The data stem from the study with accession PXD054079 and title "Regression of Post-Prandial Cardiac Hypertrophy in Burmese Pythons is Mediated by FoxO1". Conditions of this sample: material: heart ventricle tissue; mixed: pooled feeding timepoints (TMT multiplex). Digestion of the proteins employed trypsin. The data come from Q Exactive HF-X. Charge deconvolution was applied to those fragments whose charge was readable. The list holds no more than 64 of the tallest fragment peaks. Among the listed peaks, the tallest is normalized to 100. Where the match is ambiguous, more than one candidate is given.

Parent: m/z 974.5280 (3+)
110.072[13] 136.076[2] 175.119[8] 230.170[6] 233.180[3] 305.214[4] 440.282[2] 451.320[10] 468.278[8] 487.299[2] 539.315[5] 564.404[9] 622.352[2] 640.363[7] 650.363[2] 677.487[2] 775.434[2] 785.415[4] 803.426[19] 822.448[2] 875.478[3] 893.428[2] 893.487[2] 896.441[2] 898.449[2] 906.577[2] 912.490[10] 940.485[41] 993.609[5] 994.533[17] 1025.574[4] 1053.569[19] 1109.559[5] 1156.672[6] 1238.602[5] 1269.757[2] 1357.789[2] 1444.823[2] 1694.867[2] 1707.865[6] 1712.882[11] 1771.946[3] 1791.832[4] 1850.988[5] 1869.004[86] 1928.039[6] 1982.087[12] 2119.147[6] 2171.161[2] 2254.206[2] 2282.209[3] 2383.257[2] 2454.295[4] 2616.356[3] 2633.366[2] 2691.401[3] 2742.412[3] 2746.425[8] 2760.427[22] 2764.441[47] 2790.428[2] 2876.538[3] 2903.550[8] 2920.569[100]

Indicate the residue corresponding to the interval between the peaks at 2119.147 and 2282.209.
That is a gap of 163.062, so it matches tyrosine (Y) (residue mass 163.063).

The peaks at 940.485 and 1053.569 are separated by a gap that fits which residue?
Gap: 113.084 | Match: leucine or isoleucine (L/I) | Residue mass: 113.084

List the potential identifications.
{"[TMTpro]-YATYHIPTK[TMTpro]EDTAATYAQLR": "confident, 99%"}

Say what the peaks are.
110.07 is H immonium, 136.08 is Y immonium, 175.12 is y(1), 305.21 is whole tag, 440.28 is a(1), 468.28 is b(1), 487.30 is y(4), 539.32 is b(2), 622.35 is b(3)-H2O, 640.36 is b(3), 650.36 is y(5), 775.43 is a(4), 785.42 is b(4)-H2O, 803.43 is b(4), 822.45 is y(7), 875.48 is y(8)-H2O, 893.49 is y(8), 912.49 is a(5), 940.49 is b(5), 994.53 is y(9), 1025.57 is a(6), 1053.57 is b(6), 1109.56 is y(10), 1238.60 is y(11), 1771.95 is y(13), 1850.99 is y(14)-H2O, 1869.00 is y(14), 1928.04 is b(11), 1982.09 is y(15), 2119.15 is y(16), 2171.16 is b(14), 2254.21 is b(15)-H2O, 2282.21 is y(17), 2383.26 is y(18), 2454.30 is y(19), 2616.36 is b(18)-H2O